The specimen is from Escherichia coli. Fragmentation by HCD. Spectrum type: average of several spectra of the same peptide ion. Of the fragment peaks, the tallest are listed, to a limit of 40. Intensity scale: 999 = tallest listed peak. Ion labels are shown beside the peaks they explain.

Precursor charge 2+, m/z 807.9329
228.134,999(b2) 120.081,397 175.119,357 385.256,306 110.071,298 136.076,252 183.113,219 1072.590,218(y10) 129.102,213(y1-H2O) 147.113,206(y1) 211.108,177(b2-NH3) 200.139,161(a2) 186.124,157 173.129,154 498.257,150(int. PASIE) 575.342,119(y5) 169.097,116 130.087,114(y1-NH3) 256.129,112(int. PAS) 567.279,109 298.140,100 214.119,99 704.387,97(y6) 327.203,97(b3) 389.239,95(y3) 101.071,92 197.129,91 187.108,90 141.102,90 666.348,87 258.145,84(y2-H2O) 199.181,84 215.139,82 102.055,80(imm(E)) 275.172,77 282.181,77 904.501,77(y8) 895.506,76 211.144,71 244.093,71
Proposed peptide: LNVTDPASIESVLEK 0.99
Molecular formula: C70H119N17O26 | Calculated mass: 1613.8512 Da | Matched intensity: 46% | Residues the ladder does not order: L1-N2, T4-D5, P6-A7, S8-I9, S11-V12, L13-E14